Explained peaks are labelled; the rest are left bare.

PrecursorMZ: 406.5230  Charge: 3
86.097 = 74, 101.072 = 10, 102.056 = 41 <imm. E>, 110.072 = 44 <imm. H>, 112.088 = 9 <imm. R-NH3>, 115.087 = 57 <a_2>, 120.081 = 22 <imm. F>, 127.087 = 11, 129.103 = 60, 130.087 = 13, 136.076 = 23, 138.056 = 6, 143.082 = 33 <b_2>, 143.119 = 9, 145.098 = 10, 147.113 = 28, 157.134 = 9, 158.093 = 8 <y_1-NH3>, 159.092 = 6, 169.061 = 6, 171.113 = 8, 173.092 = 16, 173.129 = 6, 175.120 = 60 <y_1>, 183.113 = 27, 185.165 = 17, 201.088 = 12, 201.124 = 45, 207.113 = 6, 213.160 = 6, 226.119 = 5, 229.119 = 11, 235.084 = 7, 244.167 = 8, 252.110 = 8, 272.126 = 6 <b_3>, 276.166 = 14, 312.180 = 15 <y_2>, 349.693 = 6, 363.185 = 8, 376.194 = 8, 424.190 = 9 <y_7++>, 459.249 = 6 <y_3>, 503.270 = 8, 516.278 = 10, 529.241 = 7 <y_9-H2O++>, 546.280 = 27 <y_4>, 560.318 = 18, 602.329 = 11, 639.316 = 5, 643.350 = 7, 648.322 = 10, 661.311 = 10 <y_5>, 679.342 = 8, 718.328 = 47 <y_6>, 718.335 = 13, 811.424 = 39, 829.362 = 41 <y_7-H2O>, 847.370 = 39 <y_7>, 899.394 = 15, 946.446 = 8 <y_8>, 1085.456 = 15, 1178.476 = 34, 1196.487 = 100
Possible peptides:
1. AAEVEGDSFHR: 0.99
Modifications: none; Chemical formula: C51H76N16O19; Calculated monoisotopic mass: 1216.5473 Da; Precursor mass error: -0.1 ppm; Precursor neutral mass: 1216.547 Da

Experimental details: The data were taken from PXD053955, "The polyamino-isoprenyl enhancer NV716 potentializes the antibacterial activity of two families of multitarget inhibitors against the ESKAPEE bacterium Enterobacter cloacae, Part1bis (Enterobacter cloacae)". Origin (species): Enterobacter cloacae. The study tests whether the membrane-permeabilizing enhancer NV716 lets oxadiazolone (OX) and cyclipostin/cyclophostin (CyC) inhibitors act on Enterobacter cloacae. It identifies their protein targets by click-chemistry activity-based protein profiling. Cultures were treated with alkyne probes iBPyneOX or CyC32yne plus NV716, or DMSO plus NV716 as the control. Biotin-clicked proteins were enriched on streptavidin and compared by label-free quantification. Recorded for this sample: strain: ATCC 23355; material: cell lysate; extract: streptavidin enrichment of click-labelled proteins. Proteins were subjected to digestion with trypsin. These spectra were measured on Q Exactive Plus. Peaks come from MaxQuant's processed lists, in which most multiply charged fragments are given as 1+.